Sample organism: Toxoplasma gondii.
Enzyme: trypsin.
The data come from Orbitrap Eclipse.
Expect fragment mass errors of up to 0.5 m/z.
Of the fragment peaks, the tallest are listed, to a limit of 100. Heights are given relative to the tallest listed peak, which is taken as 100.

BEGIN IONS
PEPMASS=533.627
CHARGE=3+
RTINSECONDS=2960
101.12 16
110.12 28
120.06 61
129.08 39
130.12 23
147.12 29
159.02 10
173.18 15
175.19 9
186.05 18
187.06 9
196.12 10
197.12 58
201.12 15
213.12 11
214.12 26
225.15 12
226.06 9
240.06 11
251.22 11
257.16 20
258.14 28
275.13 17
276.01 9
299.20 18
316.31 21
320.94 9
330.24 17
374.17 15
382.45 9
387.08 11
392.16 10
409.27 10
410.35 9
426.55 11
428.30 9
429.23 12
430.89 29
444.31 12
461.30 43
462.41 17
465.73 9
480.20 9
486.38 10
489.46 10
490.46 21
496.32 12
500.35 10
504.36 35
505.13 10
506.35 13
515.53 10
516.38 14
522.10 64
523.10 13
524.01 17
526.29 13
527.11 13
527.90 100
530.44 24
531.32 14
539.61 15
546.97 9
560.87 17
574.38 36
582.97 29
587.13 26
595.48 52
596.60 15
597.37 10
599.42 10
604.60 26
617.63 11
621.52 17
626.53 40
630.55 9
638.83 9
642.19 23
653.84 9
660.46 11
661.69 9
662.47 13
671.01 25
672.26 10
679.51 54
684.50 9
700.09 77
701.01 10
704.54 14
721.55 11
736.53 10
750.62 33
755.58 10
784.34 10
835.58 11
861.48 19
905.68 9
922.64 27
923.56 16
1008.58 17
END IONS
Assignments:
| m/z | ion |
|---|---|
| 101.12 | a1 |
| 110.12 | H immonium |
| 120.06 | F immonium |
| 129.08 | y1-H2O |
| 147.12 | y1 |
| 275.13 | y2 |
| 299.20 | b3 |
| 374.17 | y3 |
| 409.27 | b4-H2O or y7-H2O²⁺ |
| 461.30 | y4 |
| 462.41 | y4+i |
| 504.36 | b9-H2O²⁺ |
| 527.90 | precursor-H2O³⁺ |
| 530.44 | y9²⁺ |
| 574.38 | y5 |
| 587.13 | y10²⁺ |
| 679.51 | y12²⁺ |
| 721.55 | y6 |
| 835.58 | y7 |
| 922.64 | y8 |
| 923.56 | y8+i |
Peptide call: QLGQLHSNFLSVQK (99%)
Elemental formula: C71H115N21O21
Explained intensity: 33%
Protein's organism: Toxoplasma gondii